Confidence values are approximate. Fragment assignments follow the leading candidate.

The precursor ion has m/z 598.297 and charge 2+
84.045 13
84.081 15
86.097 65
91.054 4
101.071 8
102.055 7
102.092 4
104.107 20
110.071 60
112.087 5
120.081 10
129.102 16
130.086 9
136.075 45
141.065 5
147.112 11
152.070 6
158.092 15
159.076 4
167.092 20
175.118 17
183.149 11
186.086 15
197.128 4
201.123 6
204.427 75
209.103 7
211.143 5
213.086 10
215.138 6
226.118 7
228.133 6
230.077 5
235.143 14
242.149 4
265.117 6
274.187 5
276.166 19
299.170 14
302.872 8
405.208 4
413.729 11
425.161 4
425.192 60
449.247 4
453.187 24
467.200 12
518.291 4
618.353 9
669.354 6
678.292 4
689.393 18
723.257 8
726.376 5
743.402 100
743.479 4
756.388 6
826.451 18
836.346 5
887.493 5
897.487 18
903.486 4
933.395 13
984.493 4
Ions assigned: y1 175.118, y2 276.166, y3 405.208, y4 518.291, y6 743.402, b4 453.187, b6 678.292, y1-NH3 158.092, y6-NH3 726.376, a1 84.045, a4 425.192, immonium L/I 86.097, immonium Q 101.071, immonium E 102.055, immonium H 110.071, immonium R-NH3 112.087, immonium F 120.081
Best match: (-17.03)-QFGHPQIETR [99%]
Elemental formula: C53H78N16O16
Monoisotopic mass: 1194.5782 Da
Bonds covered: 5 of 9
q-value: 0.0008
Protein match: Spectrin beta chain, erythrocytic (Sptb, P15508)
Taxon: Mus musculus
Residues the ladder does not order: Q1-H4, P5-Q6

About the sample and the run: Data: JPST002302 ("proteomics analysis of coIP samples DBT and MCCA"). The sample is from Mus musculus. Sample details: treatment: anti-MCCA antibody pull-down. Enzyme: trypsin. MS2 spectra: HCD, acquired on Q Exactive.